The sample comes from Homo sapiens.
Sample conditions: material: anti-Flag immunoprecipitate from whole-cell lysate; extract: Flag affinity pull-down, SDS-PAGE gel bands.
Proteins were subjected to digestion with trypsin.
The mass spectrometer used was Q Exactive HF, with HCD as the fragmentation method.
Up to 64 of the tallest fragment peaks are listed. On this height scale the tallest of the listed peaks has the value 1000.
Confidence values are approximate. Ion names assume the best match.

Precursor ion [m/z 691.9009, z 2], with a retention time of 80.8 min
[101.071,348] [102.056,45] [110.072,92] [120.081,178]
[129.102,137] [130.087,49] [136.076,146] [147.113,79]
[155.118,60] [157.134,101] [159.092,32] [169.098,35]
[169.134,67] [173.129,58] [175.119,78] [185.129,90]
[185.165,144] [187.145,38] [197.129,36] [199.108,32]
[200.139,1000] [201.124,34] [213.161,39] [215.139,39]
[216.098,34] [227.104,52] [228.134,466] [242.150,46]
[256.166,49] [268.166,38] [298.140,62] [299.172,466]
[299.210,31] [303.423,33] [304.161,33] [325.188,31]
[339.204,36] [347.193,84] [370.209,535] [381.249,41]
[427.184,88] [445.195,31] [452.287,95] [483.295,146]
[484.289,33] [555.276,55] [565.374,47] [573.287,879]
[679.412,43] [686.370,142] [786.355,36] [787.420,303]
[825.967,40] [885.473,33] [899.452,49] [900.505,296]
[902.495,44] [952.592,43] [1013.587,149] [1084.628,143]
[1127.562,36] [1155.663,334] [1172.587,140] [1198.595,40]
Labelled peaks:
* 147.113 = y1 +K
* 347.193 = y3 +AE
* 573.287 = y5 +PE
* 686.370 = y6 +I
* 787.420 = y7 +T
* 900.505 = y8 +L
* 1013.587 = y9 +L
* 1084.628 = y10 +A
* 1155.663 = y11 +A
* 228.134 = b2 +(+57.02)-AV
* 299.172 = b3 +A
* 370.209 = b4 +A
* 483.295 = b5 +L
* 129.102 = y1-H2O
* 130.087 = y1-NH3
* 555.276 = y5-H2O
* 679.412 = b7-H2O
* 101.071 = a1
* 200.139 = a2
* 157.134 = int AL-CO
* 185.129 = int AL
* 187.145 = int LT-CO
* 197.129 = int LT-H2O
* 199.108 = int PE-CO
* 215.139 = int LT
* 227.104 = int PE
* 242.150 = int VAA
* 256.166 = int AAL
* 298.140 = int PEA
* 427.184 = int PEAE
* 102.056 = Imm-E
Matches:
1. (+57.02)-AVAALLTIPEAEK | 75%
2. none of these | 25%
Observed mass: 1381.787 Da